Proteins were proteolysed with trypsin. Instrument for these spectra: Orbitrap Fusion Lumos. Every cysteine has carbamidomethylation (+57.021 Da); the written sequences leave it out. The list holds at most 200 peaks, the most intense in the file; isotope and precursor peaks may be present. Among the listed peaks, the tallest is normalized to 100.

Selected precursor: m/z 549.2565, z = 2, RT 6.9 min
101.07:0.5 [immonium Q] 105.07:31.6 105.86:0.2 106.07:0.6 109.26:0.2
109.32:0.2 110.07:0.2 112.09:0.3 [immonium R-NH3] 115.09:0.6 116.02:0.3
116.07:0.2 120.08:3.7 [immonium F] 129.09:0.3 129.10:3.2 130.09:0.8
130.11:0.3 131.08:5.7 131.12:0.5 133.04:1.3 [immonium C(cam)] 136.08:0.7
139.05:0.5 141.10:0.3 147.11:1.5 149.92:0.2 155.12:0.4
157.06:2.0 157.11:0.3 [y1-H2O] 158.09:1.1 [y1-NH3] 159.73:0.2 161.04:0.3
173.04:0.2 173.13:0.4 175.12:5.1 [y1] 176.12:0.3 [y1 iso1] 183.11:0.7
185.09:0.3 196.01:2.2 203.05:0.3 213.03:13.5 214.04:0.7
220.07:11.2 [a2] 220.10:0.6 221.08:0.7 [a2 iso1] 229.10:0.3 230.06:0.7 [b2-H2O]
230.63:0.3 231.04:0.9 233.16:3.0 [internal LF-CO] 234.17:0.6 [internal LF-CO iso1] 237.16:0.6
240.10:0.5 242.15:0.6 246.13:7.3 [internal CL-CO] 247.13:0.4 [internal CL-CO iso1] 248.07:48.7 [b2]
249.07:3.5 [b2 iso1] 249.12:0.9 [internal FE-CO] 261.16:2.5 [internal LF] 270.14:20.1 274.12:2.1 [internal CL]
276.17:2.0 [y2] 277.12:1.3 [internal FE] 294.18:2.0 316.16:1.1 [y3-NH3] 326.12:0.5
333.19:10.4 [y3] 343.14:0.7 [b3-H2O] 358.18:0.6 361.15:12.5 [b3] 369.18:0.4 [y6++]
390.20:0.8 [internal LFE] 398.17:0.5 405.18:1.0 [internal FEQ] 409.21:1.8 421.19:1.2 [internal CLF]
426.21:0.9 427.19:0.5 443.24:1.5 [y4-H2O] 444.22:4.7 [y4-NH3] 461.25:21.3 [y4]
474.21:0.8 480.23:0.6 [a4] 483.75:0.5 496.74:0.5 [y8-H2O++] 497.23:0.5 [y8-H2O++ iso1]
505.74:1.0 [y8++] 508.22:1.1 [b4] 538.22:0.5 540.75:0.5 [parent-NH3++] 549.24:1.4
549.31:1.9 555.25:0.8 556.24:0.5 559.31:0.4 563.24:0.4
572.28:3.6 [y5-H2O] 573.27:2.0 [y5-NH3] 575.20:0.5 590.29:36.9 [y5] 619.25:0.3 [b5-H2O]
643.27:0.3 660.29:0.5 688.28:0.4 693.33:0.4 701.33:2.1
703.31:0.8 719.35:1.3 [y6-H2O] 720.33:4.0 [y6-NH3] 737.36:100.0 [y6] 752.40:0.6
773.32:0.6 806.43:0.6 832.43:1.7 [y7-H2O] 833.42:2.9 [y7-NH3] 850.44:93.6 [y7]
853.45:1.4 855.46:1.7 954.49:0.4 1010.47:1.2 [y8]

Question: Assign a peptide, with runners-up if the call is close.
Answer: SCLFEQGTR
Probability correct: 99%

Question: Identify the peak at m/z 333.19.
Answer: mz=333.19; ion=y3; description=the last 3 residues (GTR), charge 1+

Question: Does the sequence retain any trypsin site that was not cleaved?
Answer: Missed sites: 0.

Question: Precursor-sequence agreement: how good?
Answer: Referenced to the computed m/z of 549.2558, the error is +1.2 ppm.